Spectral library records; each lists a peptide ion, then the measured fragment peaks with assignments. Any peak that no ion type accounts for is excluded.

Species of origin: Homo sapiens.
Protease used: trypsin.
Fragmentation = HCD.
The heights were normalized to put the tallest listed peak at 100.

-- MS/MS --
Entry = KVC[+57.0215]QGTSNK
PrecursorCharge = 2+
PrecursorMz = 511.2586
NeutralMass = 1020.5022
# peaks
mz: 147.113 | abundance: 60 | id: y1
mz: 200.175 | abundance: 6 | id: a2
mz: 210.160 | abundance: 7 | id: b2-H2O
mz: 211.144 | abundance: 5 | id: b2-NH3
mz: 228.171 | abundance: 7 | id: b2
mz: 244.131 | abundance: 7 | id: y2-NH3
mz: 261.157 | abundance: 30 | id: y2
mz: 289.096 | abundance: 21 | id: internal C[+57.0215]Q
mz: 346.119 | abundance: 5 | id: internal C[+57.0215]QG
mz: 348.187 | abundance: 21 | id: y3
mz: 388.203 | abundance: 10 | id: b3
mz: 447.166 | abundance: 8 | id: internal C[+57.0215]QGT
mz: 502.743 | abundance: 37 | id: precursor-NH3(2+)
mz: 506.257 | abundance: 30 | id: y5
mz: 617.295 | abundance: 9 | id: y6-NH3
mz: 634.316 | abundance: 9 | id: y6
mz: 733.367 | abundance: 7 | id: a7
mz: 761.362 | abundance: 7 | id: b7
mz: 777.325 | abundance: 9 | id: y7-NH3
mz: 794.346 | abundance: 100 | id: y7
mz: 875.406 | abundance: 21 | id: b8
mz: 876.394 | abundance: 30 | id: y8-NH3
mz: 893.415 | abundance: 56 | id: y8
Match probability: 99%